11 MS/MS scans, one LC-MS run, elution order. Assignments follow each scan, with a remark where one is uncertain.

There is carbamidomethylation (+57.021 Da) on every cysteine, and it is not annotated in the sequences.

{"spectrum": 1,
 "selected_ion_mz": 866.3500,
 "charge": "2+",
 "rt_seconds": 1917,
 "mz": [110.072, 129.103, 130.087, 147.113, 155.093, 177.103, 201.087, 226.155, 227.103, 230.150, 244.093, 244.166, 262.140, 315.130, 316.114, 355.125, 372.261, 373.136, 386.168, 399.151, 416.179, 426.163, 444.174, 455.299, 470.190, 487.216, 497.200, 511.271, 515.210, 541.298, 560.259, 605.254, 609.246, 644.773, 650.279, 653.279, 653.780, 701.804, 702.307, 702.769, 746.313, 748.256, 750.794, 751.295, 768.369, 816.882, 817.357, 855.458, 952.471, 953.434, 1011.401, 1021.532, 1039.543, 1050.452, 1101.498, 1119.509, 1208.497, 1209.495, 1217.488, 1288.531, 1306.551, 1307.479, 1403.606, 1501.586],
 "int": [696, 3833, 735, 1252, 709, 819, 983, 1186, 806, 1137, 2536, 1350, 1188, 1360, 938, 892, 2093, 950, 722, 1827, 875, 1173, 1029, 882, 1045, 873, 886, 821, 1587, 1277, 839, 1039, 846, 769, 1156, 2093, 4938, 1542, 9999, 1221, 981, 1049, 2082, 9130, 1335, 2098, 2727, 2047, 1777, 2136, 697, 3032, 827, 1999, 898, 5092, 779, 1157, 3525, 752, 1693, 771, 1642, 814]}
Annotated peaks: 147.113 = y1 +K; 372.261 = y3 +PK; 953.434 = y8; 1217.488 = y10 +PS(ph); 609.246 = y10 2+; 1288.531 = y11 +A; 201.087 = b2 +AE; 316.114 = b3 +D; 373.136 = b4 +G; 444.174 = b5 +A; 515.210 = b6 +A; 129.103 = y1-H2O; 130.087 = y1-NH3; 455.299 = y4-H3PO4; 855.458 = y8-H3PO4; 1119.509 = y10-H3PO4; 560.259 = y10-H3PO4 2+; 355.125 = b4-H2O; 426.163 = b5-H2O; 497.200 = b6-H2O; 416.179 = a5; 487.216 = a6; 817.357 = precursor-H3PO4 2+; 244.093 = internal DGA; 315.130 = internal DGAA
Call: AEDGAAPS(ph)PSSET(ph)PKK (strong); alternatively AEDGAAPS(ph)PSS(ph)ETPKK (very weak)
The site of the modification is ambiguous.
Mods: phosphorylation on S8 and phosphorylation on T13
Elemental formula: C65H108N18O33P2
Order taken from the database: A1-E2, P7-S8, P9-T13, P14-K15

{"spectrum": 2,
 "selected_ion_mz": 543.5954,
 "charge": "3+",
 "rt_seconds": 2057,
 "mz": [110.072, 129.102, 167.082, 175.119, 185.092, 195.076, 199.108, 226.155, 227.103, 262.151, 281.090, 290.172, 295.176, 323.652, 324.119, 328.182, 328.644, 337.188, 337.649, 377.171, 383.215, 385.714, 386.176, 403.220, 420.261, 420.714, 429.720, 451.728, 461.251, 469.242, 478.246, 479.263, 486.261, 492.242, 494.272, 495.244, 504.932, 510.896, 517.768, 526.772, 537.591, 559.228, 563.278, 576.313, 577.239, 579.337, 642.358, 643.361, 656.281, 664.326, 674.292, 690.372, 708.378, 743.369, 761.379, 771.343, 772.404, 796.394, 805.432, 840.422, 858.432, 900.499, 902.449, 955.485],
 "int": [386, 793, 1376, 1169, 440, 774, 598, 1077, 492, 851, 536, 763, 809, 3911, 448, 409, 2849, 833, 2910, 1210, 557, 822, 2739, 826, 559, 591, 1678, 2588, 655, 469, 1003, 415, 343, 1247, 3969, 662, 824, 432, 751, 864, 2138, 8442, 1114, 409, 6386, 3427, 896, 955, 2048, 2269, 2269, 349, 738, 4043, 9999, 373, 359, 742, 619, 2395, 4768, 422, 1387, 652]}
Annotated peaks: 175.119 = y1 +R; 262.151 = y2 +S; 492.242 = y4 +TE; 563.278 = y5 +A; 664.326 = y6 +T; 761.379 = y7 +P; 858.432 = y8 +P; 429.720 = y8 2+; 955.485 = y9 +P; 478.246 = y9 2+; 526.772 = y10 2+ +P; 226.155 = b2 +KP; 577.239 = b5 +S(ph)PS; 674.292 = b6 +P; 337.649 = b6 2+; 771.343 = b7 +P; 386.176 = b7 2+; 743.369 = y7-H2O; 840.422 = y8-H2O; 420.714 = y8-H2O 2+; 469.242 = y9-H2O 2+; 517.768 = y10-H2O 2+; 295.176 = b3-H3PO4; 479.263 = b5-H3PO4; 559.228 = b5-H2O; 576.313 = b6-H3PO4; 656.281 = b6-H2O; 328.644 = b6-H2O 2+; 337.188 = b7-H3PO4 2+; 377.171 = b7-H2O 2+; 385.714 = b8-H3PO4 2+; 537.591 = precursor-H2O 3+; 167.082 = internal PS-H2O; 185.092 = internal PS; 199.108 = internal PT
Call: KPS(ph)PSPPPPTATESR (very strong)
Mods: phosphorylation on S3
Elemental formula: C67H110N19O26P
Order taken from the database: K1-P2, S3-S5, T12-E13

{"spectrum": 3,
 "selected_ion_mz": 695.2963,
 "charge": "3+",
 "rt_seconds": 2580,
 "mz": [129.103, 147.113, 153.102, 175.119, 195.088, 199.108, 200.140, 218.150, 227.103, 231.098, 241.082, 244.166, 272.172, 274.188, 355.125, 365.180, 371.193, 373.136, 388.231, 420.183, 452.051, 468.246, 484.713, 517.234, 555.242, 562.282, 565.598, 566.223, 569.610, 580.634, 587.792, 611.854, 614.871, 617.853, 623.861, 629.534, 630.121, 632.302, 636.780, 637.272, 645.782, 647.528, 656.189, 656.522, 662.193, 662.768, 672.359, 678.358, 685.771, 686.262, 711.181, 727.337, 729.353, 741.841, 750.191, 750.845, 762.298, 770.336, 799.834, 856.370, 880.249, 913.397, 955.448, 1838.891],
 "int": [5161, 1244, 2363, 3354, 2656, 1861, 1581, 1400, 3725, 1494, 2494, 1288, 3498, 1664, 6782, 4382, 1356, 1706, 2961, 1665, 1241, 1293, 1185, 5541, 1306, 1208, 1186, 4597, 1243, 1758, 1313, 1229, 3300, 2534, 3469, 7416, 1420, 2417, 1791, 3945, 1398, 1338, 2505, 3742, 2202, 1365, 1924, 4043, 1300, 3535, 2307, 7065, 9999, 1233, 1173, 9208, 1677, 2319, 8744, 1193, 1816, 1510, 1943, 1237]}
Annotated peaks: 147.113 = y1 +K; 218.150 = y2 +A; 799.834 = y13 2+; 856.370 = y14 2+ +L; 913.397 = y15 2+ +N; 373.136 = b3 +EEN; 129.103 = y1-H2O; 200.140 = y2-H2O; 750.845 = y13-H3PO4 2+; 241.082 = b2-H2O; 355.125 = b3-H2O; 231.098 = a2
Call: EENLPEESEEQKQS(ph)EAK (moderate); alternatively EENLPEES(ph)EEQKQSEAK (very weak)
The site of the modification is ambiguous.

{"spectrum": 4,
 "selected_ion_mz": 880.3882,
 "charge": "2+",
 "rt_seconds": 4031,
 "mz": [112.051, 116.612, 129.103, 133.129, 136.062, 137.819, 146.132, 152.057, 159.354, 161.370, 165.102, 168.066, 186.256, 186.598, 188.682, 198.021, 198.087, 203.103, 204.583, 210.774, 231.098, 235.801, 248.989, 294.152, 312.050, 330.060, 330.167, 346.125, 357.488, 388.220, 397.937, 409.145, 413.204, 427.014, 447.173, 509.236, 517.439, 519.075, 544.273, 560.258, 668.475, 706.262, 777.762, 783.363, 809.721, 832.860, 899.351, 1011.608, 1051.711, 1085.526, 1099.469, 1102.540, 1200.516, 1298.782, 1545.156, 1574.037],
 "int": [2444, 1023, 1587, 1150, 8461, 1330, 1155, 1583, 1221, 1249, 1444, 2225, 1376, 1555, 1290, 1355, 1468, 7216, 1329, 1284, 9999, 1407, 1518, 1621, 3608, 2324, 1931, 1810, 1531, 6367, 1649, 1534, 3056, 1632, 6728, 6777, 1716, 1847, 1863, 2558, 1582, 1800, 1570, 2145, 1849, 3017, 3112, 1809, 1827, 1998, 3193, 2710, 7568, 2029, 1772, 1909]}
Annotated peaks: 388.220 = y4; 899.351 = y8; 1099.469 = y10 +TV; 1200.516 = y11 +T; 231.098 = b2 +TE; 447.173 = b4 +TD; 560.258 = b5 +I; 129.103 = y1-H2O; 544.273 = y6-H3PO4; 1102.540 = y11-H3PO4; 203.103 = a2; 330.167 = internal TDI; 346.125 = internal ETD
Call: TETDITTVEQSS(ph)PSGK (moderate); alternatively TETDITTVEQS(ph)SPSGK (very weak)
The site of the modification is ambiguous.

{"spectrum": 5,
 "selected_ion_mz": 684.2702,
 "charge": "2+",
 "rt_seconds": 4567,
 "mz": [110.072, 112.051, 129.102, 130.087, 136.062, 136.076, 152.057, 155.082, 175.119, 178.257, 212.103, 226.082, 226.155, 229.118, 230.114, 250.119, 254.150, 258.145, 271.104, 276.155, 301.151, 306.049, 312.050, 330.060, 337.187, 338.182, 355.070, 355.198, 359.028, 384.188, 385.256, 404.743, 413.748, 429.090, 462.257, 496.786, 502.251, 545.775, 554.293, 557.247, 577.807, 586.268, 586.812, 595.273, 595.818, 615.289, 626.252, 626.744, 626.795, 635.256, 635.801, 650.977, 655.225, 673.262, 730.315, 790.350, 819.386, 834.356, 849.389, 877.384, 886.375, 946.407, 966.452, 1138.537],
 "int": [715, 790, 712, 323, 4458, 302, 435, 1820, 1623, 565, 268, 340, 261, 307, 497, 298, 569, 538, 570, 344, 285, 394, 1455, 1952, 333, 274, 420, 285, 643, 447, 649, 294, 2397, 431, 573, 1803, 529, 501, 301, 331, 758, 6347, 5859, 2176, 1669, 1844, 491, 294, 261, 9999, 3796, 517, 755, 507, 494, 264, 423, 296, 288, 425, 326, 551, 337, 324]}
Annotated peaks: 271.104 = y2 +HD; 384.188 = y3 +L; 673.262 = y5 +CE; 886.375 = y7 +NV; 301.151 = b4; 129.102 = a2; 110.072 = immonium H
Call: VGSGT(ph)NVCELHD (moderate); alternatively VGS(ph)GTNVCELHD (very weak)
The site of the modification is ambiguous.

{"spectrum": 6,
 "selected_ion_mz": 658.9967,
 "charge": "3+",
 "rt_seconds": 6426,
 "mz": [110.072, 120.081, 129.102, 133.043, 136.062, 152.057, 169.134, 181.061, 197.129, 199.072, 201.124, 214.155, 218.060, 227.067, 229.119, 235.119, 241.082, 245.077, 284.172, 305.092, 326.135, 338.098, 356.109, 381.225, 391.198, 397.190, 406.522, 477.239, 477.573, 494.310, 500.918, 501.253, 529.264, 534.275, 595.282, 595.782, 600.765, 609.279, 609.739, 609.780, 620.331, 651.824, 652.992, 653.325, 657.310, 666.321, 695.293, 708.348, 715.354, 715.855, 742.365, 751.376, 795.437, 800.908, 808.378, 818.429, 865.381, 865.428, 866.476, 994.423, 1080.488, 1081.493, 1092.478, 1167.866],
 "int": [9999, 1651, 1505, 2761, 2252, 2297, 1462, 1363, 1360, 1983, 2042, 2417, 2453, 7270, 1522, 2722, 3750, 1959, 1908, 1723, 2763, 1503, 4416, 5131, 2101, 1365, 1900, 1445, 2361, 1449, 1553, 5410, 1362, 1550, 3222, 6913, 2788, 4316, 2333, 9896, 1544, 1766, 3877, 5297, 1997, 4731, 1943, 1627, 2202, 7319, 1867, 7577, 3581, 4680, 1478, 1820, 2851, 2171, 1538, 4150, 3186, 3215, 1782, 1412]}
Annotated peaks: 284.172 = y2 +HK; 381.225 = y3 +P; 494.310 = y4 +L; 795.437 = y7 +DSV; 866.476 = y8 +A; 129.102 = y1-H2O; 818.429 = y15-H3PO4 2+; 715.354 = b6-H2O; 1092.478 = b9-NH3; 214.155 = a2; 652.992 = precursor-H2O 3+; 653.325 = precursor-NH3 3+; 110.072 = immonium H; 120.081 = immonium F
Call: QIS(ph)PVKFNDADSVLPHK (strong)
Mods: phosphorylation on S3
Elemental formula: C85H136N23O29P
Order taken from the database: Q1-D9, D11-V13, H16-K17

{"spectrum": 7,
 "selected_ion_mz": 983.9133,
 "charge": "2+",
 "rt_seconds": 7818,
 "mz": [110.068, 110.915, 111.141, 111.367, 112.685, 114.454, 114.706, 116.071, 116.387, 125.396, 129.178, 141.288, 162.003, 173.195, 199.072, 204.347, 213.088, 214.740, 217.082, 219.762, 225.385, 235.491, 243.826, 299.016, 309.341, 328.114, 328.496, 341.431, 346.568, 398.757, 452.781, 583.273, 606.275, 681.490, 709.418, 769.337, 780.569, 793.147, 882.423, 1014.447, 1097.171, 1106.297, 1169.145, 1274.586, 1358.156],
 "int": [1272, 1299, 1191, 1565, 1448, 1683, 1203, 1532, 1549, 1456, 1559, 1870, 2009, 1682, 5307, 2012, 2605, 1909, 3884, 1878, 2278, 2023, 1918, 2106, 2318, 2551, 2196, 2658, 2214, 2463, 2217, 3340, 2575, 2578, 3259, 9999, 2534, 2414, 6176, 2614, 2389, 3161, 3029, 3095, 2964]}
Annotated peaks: 583.273 = y5; 769.337 = y7 +GE; 882.423 = y8 +L; 217.082 = b2 +DT; 199.072 = b2-H2O; 328.114 = b3-H2O
Call: DTETGTEAS(ph)ILGESGEYK (very weak); alternatively DTETGT(ph)EASILGESGEYK (very weak); alternatively DTET(ph)GTEASILGESGEYK (very weak)
The site of the modification is ambiguous.

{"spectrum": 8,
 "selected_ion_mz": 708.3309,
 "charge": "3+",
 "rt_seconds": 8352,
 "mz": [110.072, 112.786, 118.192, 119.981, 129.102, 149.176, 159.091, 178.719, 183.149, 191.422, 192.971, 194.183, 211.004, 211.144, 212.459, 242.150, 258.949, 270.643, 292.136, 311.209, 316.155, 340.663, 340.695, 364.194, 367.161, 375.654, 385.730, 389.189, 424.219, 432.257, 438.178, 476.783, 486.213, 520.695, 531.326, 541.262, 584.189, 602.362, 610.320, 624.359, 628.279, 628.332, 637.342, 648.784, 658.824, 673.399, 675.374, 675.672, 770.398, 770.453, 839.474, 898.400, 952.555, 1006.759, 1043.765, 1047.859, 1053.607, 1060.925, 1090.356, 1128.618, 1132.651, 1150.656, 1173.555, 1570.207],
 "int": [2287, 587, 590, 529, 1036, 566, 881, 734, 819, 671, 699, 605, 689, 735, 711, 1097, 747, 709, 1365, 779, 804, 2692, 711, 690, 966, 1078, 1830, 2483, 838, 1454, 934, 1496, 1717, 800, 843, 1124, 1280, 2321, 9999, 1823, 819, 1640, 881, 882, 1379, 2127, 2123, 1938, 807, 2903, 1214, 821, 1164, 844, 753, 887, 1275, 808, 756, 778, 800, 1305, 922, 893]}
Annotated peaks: 432.257 = y4; 531.326 = y5 +V; 602.362 = y6 +A; 673.399 = y7 +A; 770.453 = y8 +P; 385.730 = y8 2+; 770.398 = y15 2+; 584.189 = b4; 438.178 = b7 2+ +PPP; 839.474 = y9-H3PO4; 952.555 = y10-H3PO4; 476.783 = y10-H3PO4 2+; 1053.607 = y11-H3PO4; 1150.656 = y12-H3PO4; 624.359 = y13-H3PO4 2+; 486.213 = b4-H3PO4; 292.136 = b5-H3PO4 2+; 340.663 = b6-H3PO4 2+; 389.189 = b7-H3PO4 2+; 628.279 = b11-H3PO4 2+; 675.672 = precursor-H3PO4 3+; 242.150 = internal AAV
Call: MDRT(ph)PPPPTLS(ph)PAAVTVGR (very strong)
Mods: phosphorylation on T4 and phosphorylation on S11
Elemental formula: C85H145N25O32P2S
Order taken from the database: M1-T4, P8-S11, T16-R19

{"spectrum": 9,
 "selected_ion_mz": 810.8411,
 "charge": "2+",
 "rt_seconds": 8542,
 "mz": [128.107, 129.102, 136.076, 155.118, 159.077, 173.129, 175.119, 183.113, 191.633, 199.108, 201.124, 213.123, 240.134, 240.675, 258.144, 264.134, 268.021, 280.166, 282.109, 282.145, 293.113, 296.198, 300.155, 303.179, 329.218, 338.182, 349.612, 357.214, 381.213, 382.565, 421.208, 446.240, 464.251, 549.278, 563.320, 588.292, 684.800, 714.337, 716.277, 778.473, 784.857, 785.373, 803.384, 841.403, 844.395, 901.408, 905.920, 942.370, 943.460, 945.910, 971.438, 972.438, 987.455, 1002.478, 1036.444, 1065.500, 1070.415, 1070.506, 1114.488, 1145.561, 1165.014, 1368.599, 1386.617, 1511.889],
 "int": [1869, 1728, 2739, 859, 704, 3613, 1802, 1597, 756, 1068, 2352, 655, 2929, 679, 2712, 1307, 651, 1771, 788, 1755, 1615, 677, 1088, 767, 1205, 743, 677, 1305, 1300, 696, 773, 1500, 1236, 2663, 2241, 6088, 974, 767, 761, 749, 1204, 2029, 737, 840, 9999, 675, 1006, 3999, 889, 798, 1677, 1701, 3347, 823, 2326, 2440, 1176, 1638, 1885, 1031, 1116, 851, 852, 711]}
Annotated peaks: 175.119 = y1 +R; 338.182 = y2 +Y; 549.278 = y4 +PN; 716.277 = y5 +S(ph); 942.370 = y7 +PE; 844.395 = y7-H3PO4; 943.460 = y8-H3PO4; 1145.561 = y10-H3PO4; 183.113 = b2-H3PO4; 280.166 = b3-H3PO4; 381.213 = b4-H3PO4; 282.145 = internal PTT-H2O; 300.155 = internal PTT; 136.076 = immonium Y
Call: S(ph)LPTTVPES(ph)PNYR (strong); alternatively SLPT(ph)TVPES(ph)PNYR (very weak); alternatively SLPTT(ph)VPES(ph)PNYR (very weak)
The site of the modification is ambiguous.
Mods: phosphorylation on S1 and phosphorylation on S9
Elemental formula: C64H103N17O28P2
Order taken from the database: S1-V6, P7-E8, P10-N11

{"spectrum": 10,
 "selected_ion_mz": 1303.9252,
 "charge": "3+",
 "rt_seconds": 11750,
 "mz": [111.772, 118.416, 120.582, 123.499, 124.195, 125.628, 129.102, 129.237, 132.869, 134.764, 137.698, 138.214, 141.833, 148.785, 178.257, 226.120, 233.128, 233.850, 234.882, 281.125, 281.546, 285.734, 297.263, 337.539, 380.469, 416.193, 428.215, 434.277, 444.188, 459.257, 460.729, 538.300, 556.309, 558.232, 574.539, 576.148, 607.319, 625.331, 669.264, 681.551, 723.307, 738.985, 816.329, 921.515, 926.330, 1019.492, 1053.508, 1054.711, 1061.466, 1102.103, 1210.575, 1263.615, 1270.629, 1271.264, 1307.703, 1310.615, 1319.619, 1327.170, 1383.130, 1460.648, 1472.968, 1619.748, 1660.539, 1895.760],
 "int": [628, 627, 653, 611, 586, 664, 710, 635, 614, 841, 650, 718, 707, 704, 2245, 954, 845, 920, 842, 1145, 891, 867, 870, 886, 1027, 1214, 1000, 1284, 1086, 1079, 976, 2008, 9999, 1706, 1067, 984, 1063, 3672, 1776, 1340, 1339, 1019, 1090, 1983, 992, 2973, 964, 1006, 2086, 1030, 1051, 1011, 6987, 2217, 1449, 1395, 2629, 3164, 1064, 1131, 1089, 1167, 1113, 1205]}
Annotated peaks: 459.257 = y4; 556.309 = y5 +P; 723.307 = y6 +S(ph); 1019.492 = y9 +PAK; 1319.619 = y26 2+; 129.102 = y1-H2O; 538.300 = y5-H2O; 625.331 = y6-H3PO4; 921.515 = y9-H3PO4; 1307.703 = y12-H3PO4; 1270.629 = y26-H3PO4 2+; 1310.615 = y26-H2O 2+; 1327.170 = y27-H3PO4 2+; 281.125 = b4-H3PO4; 444.188 = b5-H3PO4; 558.232 = b6-H3PO4; 1061.466 = b10-H3PO4; 1271.264 = precursor-H3PO4 3+; 226.120 = internal GPA
Call: GGS(ph)PYNQFDIIPGDTLGGHTGPAGDSWLPAKS(ph)PPTNK (strong)
Mods: phosphorylation on S3 and phosphorylation on S32
Elemental formula: C167H251N45O60P2
Order taken from the database: G1-I11, P12-L28, P29-K31, P34-K37

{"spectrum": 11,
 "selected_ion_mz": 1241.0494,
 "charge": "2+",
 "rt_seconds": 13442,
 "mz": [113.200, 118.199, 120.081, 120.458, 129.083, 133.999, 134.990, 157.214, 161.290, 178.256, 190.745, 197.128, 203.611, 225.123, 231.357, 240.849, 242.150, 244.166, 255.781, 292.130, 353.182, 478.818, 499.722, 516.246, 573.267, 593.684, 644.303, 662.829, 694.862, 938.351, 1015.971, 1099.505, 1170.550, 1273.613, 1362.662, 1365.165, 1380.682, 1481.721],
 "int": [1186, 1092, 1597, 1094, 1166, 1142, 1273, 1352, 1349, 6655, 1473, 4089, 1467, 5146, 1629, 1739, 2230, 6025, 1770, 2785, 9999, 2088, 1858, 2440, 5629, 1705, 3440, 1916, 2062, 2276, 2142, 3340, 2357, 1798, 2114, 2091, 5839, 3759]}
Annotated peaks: 244.166 = y2 +PK; 1099.505 = y11; 1170.550 = y12 +A; 1380.682 = y14 +PL; 1481.721 = y15 +T; 1015.971 = y20 2+; 1362.662 = y14-H2O; 225.123 = b2-H3PO4; 353.182 = b3-H3PO4; 516.246 = b4-H3PO4; 573.267 = b5-H3PO4; 644.303 = b6-H3PO4; 242.150 = internal LQ; 292.130 = internal QY; 120.081 = immonium F
Call: (ac)-S(ph)LQYGAEETPLAGSYGAADSFPK (strong)
Mods: acetylation on the N-terminus and phosphorylation on S1
Elemental formula: C107H158N25O41P
Order taken from the database: S1-Q3, Y4-E8, P10-L11, G13-F21, P22-K23

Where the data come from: The biological material was derived from Mus musculus. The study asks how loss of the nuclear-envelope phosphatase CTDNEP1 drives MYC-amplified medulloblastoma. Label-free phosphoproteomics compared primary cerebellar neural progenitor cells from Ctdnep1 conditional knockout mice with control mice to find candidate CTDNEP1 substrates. Conditions of this sample: material: cerebellar neural progenitor cells (primary culture); extract: phosphopeptides. Enzyme used for proteolysis: trypsin. MS/MS acquired on LTQ Orbitrap Elite.